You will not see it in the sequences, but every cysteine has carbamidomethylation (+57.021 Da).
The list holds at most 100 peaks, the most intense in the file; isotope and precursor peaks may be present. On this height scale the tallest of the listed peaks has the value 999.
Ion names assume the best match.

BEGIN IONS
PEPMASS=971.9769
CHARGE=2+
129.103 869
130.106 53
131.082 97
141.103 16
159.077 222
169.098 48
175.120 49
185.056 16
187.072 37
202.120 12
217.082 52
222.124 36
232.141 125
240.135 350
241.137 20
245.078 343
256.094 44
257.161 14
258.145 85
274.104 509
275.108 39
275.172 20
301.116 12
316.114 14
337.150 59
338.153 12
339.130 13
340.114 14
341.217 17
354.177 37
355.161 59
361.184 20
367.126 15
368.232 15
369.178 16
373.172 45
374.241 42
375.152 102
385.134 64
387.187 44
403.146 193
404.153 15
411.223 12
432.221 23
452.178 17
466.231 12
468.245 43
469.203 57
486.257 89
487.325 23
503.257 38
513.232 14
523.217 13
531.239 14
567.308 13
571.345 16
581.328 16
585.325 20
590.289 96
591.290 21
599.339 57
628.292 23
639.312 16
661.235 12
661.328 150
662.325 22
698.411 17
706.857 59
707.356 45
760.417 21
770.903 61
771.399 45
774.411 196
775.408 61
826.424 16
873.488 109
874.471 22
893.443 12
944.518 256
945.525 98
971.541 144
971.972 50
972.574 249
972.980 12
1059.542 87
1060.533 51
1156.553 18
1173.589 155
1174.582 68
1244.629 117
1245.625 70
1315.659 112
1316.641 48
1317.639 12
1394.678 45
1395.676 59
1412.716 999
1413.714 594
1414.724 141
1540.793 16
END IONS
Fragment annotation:
- a2, 131.082
- int PA-CO, 141.103
- b2, 159.077
- int PA, 169.098
- y1, 175.120
- int AD, 187.072
- int DE-CO, 217.082
- y2, 232.141
- int PAA, 240.135
- int PAA 13C, 241.137
- int DE, 245.078
- b3-H2O, 256.094
- int EK, 258.145
- b3, 274.104
- b3 13C, 275.108
- int AND, 301.116
- int ADE, 316.114
- int PAAN, 354.177
- int DEK-H2O, 355.161
- y3, 361.184
- int KPAA, 368.232
- int DEK, 373.172
- a4, 375.152
- b4-H2O, 385.134
- b4, 403.146
- b4 13C, 404.153
- y4, 432.221
- int PAAND, 469.203
- y5, 503.257
- b5-H2O, 513.232
- b5, 531.239
- y6, 590.289
- y6 13C, 591.290
- b6, 628.292
- y7, 661.328
- y15++, 706.857
- y15++ 13C, 707.356
- y16++, 770.903
- y16++ 13C, 771.399
- y8, 774.411
- y8 13C, 775.408
- y17-H2O++, 826.424
- y9, 873.488
- y10, 944.518
- y10 13C, 945.525
- y11, 1059.542
- y12-NH3, 1156.553
- y12, 1173.589
- y12 13C, 1174.582
- y13, 1244.629
- y13 13C, 1245.625
- y14, 1315.659
- y15-NH3, 1395.676
- y15, 1412.716
- y15 13C, 1413.714
- y15 13C2, 1414.724
- y16, 1540.793
What it could be:
1) SADEKPAANDAVLASAAEGR (0.99)
Formula: C79H131N25O32 | Monoisotopic mass: 1941.9392 Da | Precursor mass error: +0.0 ppm | Cleavages seen: 18 of 19 | From protein: Grp1p (NCU07735, Q7S8Q6) | Protein's organism: Neurospora crassa | Precursor neutral mass: 1941.939 Da | Stretches of unproven order: S1-A2

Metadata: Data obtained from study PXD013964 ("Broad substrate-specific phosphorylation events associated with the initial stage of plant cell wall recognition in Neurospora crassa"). Sample: Neurospora crassa. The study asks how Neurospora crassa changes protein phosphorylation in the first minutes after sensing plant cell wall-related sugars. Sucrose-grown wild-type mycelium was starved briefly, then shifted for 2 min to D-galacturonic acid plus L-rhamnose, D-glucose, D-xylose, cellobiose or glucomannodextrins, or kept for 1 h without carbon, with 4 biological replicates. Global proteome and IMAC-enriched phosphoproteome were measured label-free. Conditions of this sample: strain: FGSC 2489; genotype: wild type; medium: Vogel's salts, pre-grown on 2% sucrose; treatment: D-xylose; dose: 2 mM; time: 2 minute. Digestion enzyme: trypsin. The data come from Q Exactive.